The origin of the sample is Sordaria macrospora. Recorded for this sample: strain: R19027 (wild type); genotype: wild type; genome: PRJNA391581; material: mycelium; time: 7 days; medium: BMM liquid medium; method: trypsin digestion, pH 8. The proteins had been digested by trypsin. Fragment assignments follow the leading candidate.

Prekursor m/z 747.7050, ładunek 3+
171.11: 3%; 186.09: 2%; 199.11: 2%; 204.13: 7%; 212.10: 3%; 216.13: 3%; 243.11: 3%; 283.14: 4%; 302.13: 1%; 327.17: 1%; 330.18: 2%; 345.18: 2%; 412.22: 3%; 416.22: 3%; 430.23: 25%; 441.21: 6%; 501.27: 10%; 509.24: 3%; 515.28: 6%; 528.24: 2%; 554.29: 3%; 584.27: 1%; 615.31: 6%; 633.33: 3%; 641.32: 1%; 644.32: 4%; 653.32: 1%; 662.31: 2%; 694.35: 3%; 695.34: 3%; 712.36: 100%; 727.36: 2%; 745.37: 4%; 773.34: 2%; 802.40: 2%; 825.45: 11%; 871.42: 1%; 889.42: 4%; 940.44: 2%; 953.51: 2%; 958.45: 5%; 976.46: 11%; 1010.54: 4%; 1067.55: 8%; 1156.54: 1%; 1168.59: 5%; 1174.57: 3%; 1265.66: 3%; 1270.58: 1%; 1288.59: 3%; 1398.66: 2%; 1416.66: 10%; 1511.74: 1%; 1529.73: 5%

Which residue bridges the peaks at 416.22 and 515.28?
gap=99.06; residue=valine (V); residue mass=99.07

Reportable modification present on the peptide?
No modifications to list.

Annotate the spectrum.
171.11 = int(AV), 186.09 = int(GQ), 199.11 = b2-NH3, 204.13 = y2, 212.10 = int(PN), 216.13 = b2, 243.11 = int(GGQ), 283.14 = int(PNA), 327.17 = b3-H2O, 345.18 = b3, 412.22 = y4-H2O, 416.22 = b4, 430.23 = y4, 441.21 = int(PTGGQ), 501.27 = y5, 509.24 = int(PNAPE), 515.28 = b5, 554.29 = int(PTGGQI), 615.31 = y6, 633.33 = y13^2, 644.32 = b6, 694.35 = y7-H2O, 695.34 = y7-NH3, 712.36 = y7, 727.36 = b7-H2O, 745.37 = b7, 802.40 = b8, 825.45 = y8, 871.42 = b9-H2O, 889.42 = b9, 940.44 = y20-NH3^2, 953.51 = y9, 958.45 = b10-H2O, 976.46 = b10, 1010.54 = y10, 1067.55 = y11, 1156.54 = b12-H2O, 1168.59 = y12, 1174.57 = b12, 1265.66 = y13, 1270.58 = b14-H2O, 1288.59 = b14, 1398.66 = b15-H2O, 1416.66 = b15, 1511.74 = b16-H2O, 1529.73 = b16

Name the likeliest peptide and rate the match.
SKEAVETGSSPTGGQIPNAPEGK, probability 99%

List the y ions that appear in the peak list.
y2, y4, y5, y6, y7, y8, y9, y10, y11, y12 and y13.